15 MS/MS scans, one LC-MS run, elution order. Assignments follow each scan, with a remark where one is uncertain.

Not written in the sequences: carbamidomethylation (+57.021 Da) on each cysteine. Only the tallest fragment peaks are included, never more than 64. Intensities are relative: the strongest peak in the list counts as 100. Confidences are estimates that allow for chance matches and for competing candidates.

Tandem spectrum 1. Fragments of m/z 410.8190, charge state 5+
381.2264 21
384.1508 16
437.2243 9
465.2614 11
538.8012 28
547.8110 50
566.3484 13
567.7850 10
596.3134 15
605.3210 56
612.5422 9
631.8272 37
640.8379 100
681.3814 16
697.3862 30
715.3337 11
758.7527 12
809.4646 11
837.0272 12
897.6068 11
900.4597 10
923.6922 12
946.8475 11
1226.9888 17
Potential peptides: {"EGQSVGVIADGIDKN[Deamidated]GKPHK": 0.90}
Share of listed intensity explained: 77% | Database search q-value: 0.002
Explained peaks:
381.2264 → y3
384.1508 → b4-H2O
465.2614 → y13^3+
538.8012 → y10-H2O^2+
547.8110 → y10^2+
566.3484 → y5
596.3134 → y11-H2O^2+
605.3210 → y11^2+
631.8272 → y12-H2O^2+
640.8379 → y12^2+
681.3814 → y6
697.3862 → y13^2+
809.4646 → y7

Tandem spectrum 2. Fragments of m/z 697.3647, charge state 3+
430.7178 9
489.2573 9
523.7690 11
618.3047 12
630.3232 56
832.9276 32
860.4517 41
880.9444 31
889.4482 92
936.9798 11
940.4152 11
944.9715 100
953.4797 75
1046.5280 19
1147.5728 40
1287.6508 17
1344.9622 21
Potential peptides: {"ALQNTCLK[Methyl]TWGGKEENVK": 0.35, "something else": 0.65}
Explained peaks:
523.7690 → y9^2+
618.3047 → y5
860.4517 → y8
880.9444 → y15-NH3^2+
889.4482 → y15^2+
944.9715 → y16-NH3^2+
953.4797 → y16^2+
1046.5280 → y9
1147.5728 → y10
1287.6508 → b11

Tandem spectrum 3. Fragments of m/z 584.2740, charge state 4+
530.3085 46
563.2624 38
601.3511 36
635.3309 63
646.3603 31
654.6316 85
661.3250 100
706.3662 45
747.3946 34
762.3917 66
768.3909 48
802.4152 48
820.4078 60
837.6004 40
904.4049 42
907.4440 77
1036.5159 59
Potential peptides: {"TIASPGHGIMAM[Oxidation]DESNATCGK[Methyl]R": 0.15, "TIASPGHGIM[Oxidation]AMDESNATCGK[Methyl]R": 0.10, "TIASP[Oxidation]GHGIMAMDESNATCGK[Methyl]R": 0.10, "something else": 0.65}
Too few site-determining ions to place the modification firmly.
Explained peaks under the best match:
635.3309 → y5
654.6316 → y18^3+
706.3662 → y6
820.4078 → y7
904.4049 → y16^2+
907.4440 → y8
1036.5159 → b11

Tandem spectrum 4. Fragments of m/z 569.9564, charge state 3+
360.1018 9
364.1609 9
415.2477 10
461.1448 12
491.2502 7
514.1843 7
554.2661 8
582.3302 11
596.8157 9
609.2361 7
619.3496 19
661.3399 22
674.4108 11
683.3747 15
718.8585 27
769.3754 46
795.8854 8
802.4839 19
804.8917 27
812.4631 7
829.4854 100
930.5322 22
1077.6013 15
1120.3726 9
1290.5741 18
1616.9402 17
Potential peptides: {"VATDEDFTPIKQDTK": 0.99}
Share of listed intensity explained: 73% | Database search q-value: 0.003
Explained peaks:
415.2477 → y7^2+
491.2502 → y4
582.3302 → internal-PIKQD
596.8157 → y10^2+
619.3496 → y5
661.3399 → y11^2+
683.3747 → internal-PIKQDT
718.8585 → y12^2+
769.3754 → y13^2+
795.8854 → y14-H2O^2+
804.8917 → y14^2+
812.4631 → y7-NH3
829.4854 → y7
930.5322 → y8
1077.6013 → y9

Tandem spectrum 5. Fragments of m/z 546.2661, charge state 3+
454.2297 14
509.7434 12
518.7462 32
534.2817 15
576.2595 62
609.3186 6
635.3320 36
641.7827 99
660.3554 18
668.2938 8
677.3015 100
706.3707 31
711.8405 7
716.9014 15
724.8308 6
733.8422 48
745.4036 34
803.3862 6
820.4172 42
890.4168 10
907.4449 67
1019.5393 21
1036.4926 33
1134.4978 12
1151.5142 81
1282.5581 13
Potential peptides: {"GILAMDESNATCGK[Methyl]R": 0.80, "GILAMDESNATCGKR[Methyl]": 0.05}
Too few site-determining ions to place the modification firmly.
Explained peaks under the best match:
454.2297 → y8^2+
509.7434 → y9-H2O^2+
518.7462 → y9^2+
534.2817 → y4
576.2595 → y10^2+
635.3320 → y5
641.7827 → y11^2+
668.2938 → y12-H2O^2+
677.3015 → y12^2+
706.3707 → y6
724.8308 → y13-H2O^2+
733.8422 → y13^2+
803.3862 → y7-NH3
820.4172 → y7
890.4168 → y8-NH3
907.4449 → y8
1036.4926 → y9
1134.4978 → y10-NH3
1151.5142 → y10
1282.5581 → y11

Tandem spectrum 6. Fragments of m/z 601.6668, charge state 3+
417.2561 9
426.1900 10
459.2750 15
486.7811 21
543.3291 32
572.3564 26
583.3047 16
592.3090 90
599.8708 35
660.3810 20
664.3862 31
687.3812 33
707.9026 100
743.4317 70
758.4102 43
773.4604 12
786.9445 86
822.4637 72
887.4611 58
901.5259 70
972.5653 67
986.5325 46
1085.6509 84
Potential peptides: {"GTASASEILAGALKDNKR via the M+1 peak": 0.99}
Share of listed intensity explained: 68% | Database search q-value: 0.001
Explained peaks:
417.2561 → y3
486.7811 → y9^2+
543.3291 → y10^2+
599.8708 → y11^2+
660.3810 → y5
664.3862 → y12^2+
707.9026 → y13^2+
743.4317 → y14^2+
773.4604 → y6
786.9445 → y15^2+
822.4637 → y16^2+
901.5259 → y8
972.5653 → y9
1085.6509 → y10

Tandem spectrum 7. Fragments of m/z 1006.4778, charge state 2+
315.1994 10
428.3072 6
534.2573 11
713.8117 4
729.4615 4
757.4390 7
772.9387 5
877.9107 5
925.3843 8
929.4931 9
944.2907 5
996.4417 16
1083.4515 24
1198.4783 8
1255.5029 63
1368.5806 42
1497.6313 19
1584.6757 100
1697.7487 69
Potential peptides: {"SKVISELGDSAFE[Methyl]DQCGR": 0.20, "SKVISELGDSAFED[Methyl]QCGR": 0.15, "something else": 0.65}
Too few site-determining ions to place the modification firmly.
Explained peaks under the best match:
315.1994 → b3
757.4390 → b7
925.3843 → y7
929.4931 → b9
1083.4515 → y9
1198.4783 → y10
1255.5029 → y11
1368.5806 → y12
1497.6313 → y13
1584.6757 → y14
1697.7487 → y15

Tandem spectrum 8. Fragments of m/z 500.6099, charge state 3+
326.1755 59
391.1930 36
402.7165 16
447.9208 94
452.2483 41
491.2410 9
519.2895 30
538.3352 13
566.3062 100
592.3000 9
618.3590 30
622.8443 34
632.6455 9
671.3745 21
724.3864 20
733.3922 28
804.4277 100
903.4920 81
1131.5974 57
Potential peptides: {"SAPIDIVADVKSER": 0.99}
Share of listed intensity explained: 85% | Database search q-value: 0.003 | Protein's organism: Arabidopsis thaliana
Explained peaks:
391.1930 → y3
402.7165 → y7^2+
447.9208 → y12^3+
452.2483 → y8^2+
519.2895 → y4
566.3062 → y10^2+
618.3590 → y5
622.8443 → y11^2+
671.3745 → y12^2+
733.3922 → y6
804.4277 → y7
903.4920 → y8
1131.5974 → y10

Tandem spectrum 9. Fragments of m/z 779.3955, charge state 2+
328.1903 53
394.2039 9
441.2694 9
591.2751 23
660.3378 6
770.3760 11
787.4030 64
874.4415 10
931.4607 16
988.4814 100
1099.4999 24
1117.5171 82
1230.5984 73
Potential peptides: {"DLVLEGGSPVGTDNGK": 0.90}
Share of listed intensity explained: 99% | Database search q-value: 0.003
Explained peaks:
328.1903 → b3
394.2039 → y8^2+
441.2694 → b4
591.2751 → y6
770.3760 → prec-H2O^2+
787.4030 → y8
874.4415 → y9
931.4607 → y10
988.4814 → y11
1099.4999 → y12-H2O
1117.5171 → y12
1230.5984 → y13

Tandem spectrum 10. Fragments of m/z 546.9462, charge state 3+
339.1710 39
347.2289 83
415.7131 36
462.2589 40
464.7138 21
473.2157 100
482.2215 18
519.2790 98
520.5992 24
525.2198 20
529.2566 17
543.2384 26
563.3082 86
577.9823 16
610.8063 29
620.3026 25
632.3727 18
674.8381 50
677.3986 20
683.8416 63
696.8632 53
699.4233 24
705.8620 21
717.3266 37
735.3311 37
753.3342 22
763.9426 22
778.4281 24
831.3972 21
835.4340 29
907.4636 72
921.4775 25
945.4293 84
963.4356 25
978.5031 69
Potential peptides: {"EVQKPLEDITDSLK plus an aluminium ion in place of three protons (+23.958 Da), site not determined": 0.40, "something else": 0.60}
Explained peaks:
339.1710 → b3-H2O
347.2289 → y3
462.2589 → y4
473.2157 → b8-H2O^2+
482.2215 → b8^2+
529.2566 → y9^2+
563.3082 → y5
677.3986 → b6-H2O
696.8632 → y12-H2O^2+
705.8620 → y12^2+
831.3972 → b7-NH3
945.4293 → b8-H2O
963.4356 → b8

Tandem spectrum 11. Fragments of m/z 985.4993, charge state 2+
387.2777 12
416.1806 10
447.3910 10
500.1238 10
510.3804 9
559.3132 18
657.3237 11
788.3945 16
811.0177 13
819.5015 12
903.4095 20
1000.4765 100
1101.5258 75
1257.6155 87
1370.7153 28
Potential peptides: {"AIVNSDLGVTPN[Deamidated]NDGDVIR": 0.85, "something else": 0.15}
Share of listed intensity explained: 88% | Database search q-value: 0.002
Explained peaks:
387.2777 → y3
416.1806 → internal-VNSD
559.3132 → y5
657.3237 → y6-NH3
788.3945 → y7
903.4095 → y8
1000.4765 → y9
1101.5258 → y10
1257.6155 → y12
1370.7153 → y13

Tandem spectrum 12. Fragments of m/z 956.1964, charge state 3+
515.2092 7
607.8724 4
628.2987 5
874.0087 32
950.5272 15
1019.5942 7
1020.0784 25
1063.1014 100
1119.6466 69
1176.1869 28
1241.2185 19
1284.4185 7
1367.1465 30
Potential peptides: {"NAEAELLSKYPTSGVVLRPGFIYGKR via the M+1 peak": 0.60, "something else": 0.40}
Explained peaks:
515.2092 → b5
628.2987 → b6
874.0087 → y16^2+
1019.5942 → y18^2+
1063.1014 → y19^2+
1119.6466 → y20^2+
1176.1869 → y21^2+

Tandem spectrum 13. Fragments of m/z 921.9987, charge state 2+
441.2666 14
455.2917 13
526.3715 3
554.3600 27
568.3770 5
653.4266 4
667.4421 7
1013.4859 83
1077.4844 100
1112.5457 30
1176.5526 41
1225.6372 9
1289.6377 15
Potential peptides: {"IVVELIVPVACE[Methyl]QGM[Oxidation]R": 0.30, "IVVELIVPVACEQGM[Oxidation]R[Methyl]": 0.05, "something else": 0.65}
Too few site-determining ions to place the modification firmly.
Explained peaks under the best match:
554.3600 → b5
667.4421 → b6
1013.4859 → y9-CH4SO
1077.4844 → y9
1176.5526 → y10
1225.6372 → y11-CH4SO
1289.6377 → y11

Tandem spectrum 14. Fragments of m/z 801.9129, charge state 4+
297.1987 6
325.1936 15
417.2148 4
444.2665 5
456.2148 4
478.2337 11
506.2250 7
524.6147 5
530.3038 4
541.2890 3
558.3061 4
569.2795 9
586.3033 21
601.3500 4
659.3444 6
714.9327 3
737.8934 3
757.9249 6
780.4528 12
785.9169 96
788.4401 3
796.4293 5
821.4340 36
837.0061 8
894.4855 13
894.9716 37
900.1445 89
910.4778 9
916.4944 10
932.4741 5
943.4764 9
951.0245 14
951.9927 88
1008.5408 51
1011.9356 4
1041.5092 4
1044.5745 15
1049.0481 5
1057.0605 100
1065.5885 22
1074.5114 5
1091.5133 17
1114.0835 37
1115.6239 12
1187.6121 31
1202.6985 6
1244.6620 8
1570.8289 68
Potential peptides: {"GEVGYPGGIFNPLNFAPTQEAKEKELANGR via the M+1 peak": 0.99}
Share of listed intensity explained: 81% | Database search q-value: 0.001
Explained peaks:
417.2148 → y4
478.2337 → a5
506.2250 → b5
530.3038 → y5
558.3061 → y10^2+
586.3033 → internal-PGGIFN
659.3444 → y6
785.9169 → y14^2+
821.4340 → y15^2+
894.9716 → y16^2+
900.1445 → y25^3+
916.4944 → y8
943.4764 → y17-NH3^2+
951.9927 → y17^2+
1008.5408 → y18^2+
1044.5745 → y9
1057.0605 → y19^2+
1091.5133 → b11
1114.0835 → y20^2+
1115.6239 → y10
1187.6121 → y21^2+
1244.6620 → y11
1570.8289 → y14

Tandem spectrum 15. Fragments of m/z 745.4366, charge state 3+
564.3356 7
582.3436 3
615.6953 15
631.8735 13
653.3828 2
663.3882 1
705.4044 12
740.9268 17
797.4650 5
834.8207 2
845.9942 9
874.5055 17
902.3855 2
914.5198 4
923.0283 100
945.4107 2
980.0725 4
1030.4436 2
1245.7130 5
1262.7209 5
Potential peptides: {"LYIPGPLAFPKGLVS[Formyl]APGRPR": 0.20, "LYIPGPLAFPK[Formyl]GLVSAPGRPR": 0.20, "something else": 0.60}
Too few site-determining ions to place the modification firmly.
Explained peaks under the best match:
582.3436 → y5
631.8735 → y12^2+
653.3828 → y6
705.4044 → y13^2+
740.9268 → y14^2+
797.4650 → y15^2+
845.9942 → y16^2+
874.5055 → y17^2+
914.5198 → y18-NH3^2+
923.0283 → y18^2+
1245.7130 → y12-NH3
1262.7209 → y12

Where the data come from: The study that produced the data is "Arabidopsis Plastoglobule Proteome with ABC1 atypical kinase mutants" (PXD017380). The sample comes from Arabidopsis thaliana. The study asks how loss of ABC1 atypical kinases changes the protein composition of chloroplast plastoglobules and thylakoids in Arabidopsis. Wild type and null mutants abc1k1, abc1k3 and abc1k6 were grown on soil, and plastoglobule and thylakoid proteins were separated on two gels (biological replicates). Each lane was cut into gel slices and analysed by label-free LC-MS/MS. Sample details: strain: Col-0; time: 2.5 weeks growth; medium: soil, 16 hour photoperiod. Enzyme used for proteolysis: trypsin. Measured on Q Exactive.